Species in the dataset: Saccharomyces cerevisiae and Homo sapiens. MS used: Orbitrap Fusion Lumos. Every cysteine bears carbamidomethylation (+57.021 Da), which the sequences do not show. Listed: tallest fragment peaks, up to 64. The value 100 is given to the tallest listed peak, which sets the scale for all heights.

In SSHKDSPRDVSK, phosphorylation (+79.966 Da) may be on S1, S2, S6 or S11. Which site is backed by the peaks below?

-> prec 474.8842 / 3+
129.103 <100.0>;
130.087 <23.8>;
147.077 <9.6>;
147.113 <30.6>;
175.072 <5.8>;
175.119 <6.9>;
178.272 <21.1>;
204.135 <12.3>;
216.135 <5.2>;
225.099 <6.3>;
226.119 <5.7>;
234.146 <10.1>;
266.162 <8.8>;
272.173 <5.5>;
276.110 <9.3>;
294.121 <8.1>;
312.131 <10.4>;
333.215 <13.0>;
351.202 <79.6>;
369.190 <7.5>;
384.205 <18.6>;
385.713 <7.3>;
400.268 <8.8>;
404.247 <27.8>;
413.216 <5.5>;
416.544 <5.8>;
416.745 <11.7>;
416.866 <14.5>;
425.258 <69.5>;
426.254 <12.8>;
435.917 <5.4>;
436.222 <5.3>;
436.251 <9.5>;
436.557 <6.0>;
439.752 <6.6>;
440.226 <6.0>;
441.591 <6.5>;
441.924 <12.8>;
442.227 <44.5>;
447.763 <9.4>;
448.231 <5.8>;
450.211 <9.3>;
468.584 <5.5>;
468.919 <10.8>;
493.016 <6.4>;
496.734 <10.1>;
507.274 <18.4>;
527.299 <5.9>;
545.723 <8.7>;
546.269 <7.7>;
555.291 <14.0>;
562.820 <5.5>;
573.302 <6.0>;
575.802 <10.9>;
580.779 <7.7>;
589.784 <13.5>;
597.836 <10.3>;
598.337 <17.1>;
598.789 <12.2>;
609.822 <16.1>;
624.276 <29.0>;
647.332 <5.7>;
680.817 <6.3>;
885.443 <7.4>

b2 at 175.072, b3 at 312.131 and b4 at 440.226 will fit S6 but will not fit S2. The site that agrees with b2 at 175.072, b3 at 312.131 and b4 at 440.226 is S6 and not S1. Evidence: y2 at 234.146, y3 at 333.215 and y6++ at 351.202. Fits S6. Does not fit S11. So it is S6: SSHKDS(+79.97)PRDVSK.

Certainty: 0.99
Marked peaks:
| m/z | ion |
|---|---|
| 147.113 | y1 |
| 234.146 | y2 |
| 333.215 | y3 |
| 351.202 | y6++ |
| 416.866 | y10+++ |
| 175.072 | b2 |
| 312.131 | b3 |
| 440.226 | b4 |
| 545.723 | b9++ |
| 129.103 | y1-H2O |
| 130.087 | y1-NH3 |
| 216.135 | y2-H2O |
| 385.713 | y7-H3PO4++ |
| 885.443 | y8-H3PO4 |
| 507.274 | y9-H3PO4++ |
| 575.802 | y10-H3PO4++ |
| 294.121 | b3-H2O |
| 624.276 | b6-H3PO4 |
| 496.734 | b9-H3PO4++ |
| 546.269 | b10-H3PO4++ |
| 589.784 | b11-H3PO4++ |
| 147.077 | a2 |
| 442.227 | precursor-H3PO4+++ |
| 369.190 | PRD internal |
| 555.291 | PRDVS internal |